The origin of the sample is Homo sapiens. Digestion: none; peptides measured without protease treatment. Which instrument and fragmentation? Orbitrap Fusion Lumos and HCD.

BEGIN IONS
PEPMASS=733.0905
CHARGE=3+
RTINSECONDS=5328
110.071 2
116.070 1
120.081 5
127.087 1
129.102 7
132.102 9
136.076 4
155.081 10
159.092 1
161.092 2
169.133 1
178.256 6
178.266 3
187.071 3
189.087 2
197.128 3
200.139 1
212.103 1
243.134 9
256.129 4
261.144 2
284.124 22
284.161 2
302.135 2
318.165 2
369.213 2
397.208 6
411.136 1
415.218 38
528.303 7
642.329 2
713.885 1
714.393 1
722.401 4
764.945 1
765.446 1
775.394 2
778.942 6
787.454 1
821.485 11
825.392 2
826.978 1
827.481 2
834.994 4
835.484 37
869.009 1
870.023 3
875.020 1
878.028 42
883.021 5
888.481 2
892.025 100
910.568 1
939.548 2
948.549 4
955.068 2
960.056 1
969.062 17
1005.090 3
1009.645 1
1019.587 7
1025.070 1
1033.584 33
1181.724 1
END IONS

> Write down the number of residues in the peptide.
20 amino acid residues.

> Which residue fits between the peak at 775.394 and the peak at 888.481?
Subtraction gives 113.087, which matches the residue mass of leucine or isoleucine (L/I) (113.084).

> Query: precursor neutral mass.
Neutral mass: 2196.250 Da; formula: (m/z − 1.00728) × 3.

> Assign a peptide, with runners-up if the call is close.
STITSREIQTAVRLLLPGEL
Reliability: 99%

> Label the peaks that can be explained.
127.087 [internal PG-CO] | 132.102 [y1] | 155.081 [internal PG] | 161.092 [a2] | 187.071 [internal GE] | 189.087 [b2] | 243.134 [y2-H2O] | 261.144 [y2] | 284.124 [internal PGE] | 284.161 [b3-H2O] | 318.165 [y3] | 397.208 [y4-H2O] | 415.218 [y4] | 528.303 [y5] | 713.885 [b13-NH3 2+] | 714.393 [b13-NH3 2+ isotope] | 722.401 [b13 2+] | 775.394 [b7] | 778.942 [b14 2+] | 826.978 [b15-NH3 2+] | 827.481 [b15-NH3 2+ isotope] | 835.484 [b15 2+] | 883.021 [b16-H2O 2+] | 888.481 [b8] | 892.025 [b16 2+] | 910.568 [y8] | 939.548 [y17-H2O 2+] | 948.549 [y17 2+] | 960.056 [b18-H2O 2+] | 969.062 [b18 2+] | 1005.090 [y18 2+] | 1009.645 [y9] | 1025.070 [b19-NH3 2+] | 1033.584 [b19 2+] | 1181.724 [y11]

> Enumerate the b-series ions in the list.
b2, b7, b8, b13, b14, b15, b16, b18 and b19.

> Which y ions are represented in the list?
y1, y2, y3, y4, y5, y8, y9, y11, y17 and y18.

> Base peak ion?
The peak at m/z 892.025 is the ion b16 2+, which here means the first 16 residues (STITSREIQTAVRLLL), charge 2+.

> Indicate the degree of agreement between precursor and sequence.
m/z calculated: 733.0899. Resulting error: +0.9 ppm.